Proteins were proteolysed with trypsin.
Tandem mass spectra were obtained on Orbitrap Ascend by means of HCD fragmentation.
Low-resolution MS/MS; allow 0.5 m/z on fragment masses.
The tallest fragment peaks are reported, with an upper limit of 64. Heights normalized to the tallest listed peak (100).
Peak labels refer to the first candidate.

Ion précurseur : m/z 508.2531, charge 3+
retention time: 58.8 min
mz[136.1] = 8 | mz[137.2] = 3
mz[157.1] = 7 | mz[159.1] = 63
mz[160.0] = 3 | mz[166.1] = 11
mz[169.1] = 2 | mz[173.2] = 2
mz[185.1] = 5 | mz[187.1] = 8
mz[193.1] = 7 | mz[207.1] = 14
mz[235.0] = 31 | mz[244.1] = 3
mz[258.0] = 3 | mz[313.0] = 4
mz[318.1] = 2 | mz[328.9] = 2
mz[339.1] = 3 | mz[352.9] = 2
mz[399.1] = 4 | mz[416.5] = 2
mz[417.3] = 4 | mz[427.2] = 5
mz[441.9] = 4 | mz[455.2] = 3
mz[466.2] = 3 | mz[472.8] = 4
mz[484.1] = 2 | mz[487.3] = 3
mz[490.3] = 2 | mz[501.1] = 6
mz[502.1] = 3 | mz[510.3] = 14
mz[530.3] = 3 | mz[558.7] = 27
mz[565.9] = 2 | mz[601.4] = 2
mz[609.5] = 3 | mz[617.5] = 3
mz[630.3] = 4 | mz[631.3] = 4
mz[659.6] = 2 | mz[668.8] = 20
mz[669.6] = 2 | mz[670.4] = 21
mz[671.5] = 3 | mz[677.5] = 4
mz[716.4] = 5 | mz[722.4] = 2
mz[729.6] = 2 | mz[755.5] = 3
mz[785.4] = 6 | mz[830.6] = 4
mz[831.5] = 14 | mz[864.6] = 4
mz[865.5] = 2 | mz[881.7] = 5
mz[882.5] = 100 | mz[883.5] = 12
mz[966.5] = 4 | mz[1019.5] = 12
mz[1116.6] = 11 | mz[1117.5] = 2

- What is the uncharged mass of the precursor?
  1521.737 Da, found by subtracting 1.00728 from the m/z and multiplying the difference by 3.

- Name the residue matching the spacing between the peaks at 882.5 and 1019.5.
  The observed gap, 137.0, agrees with the residue mass of histidine (H), 137.1.

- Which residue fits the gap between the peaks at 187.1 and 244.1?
  It works out to 57.0, which fits glycine (G) (residue mass 57.0).

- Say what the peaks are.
  * 882.5 = y(6)
* 159.1 = imm W
* 558.7 = y(8) 2+
* 670.4 = y(4)
* 668.8 = y(10) 2+
* 510.3 = y(7) 2+
* 883.5 = y(6) 13C
* 1019.5 = y(7)
* 1116.6 = y(8)
* 136.1 = imm Y
* 187.1 = b(2)
* 785.4 = y(5)
* 185.1 = y(1)
* 441.9 = y(6) 2+
* 671.5 = y(4) 13C
* 244.1 = b(3)
* 169.1 = b(2)-H2O
* 1117.5 = y(8) 13C

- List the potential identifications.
  SVGYPHPDWIWR[Label:13C(6)15N(4)]
Certainty: near certain

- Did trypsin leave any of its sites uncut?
  Missed sites: 0.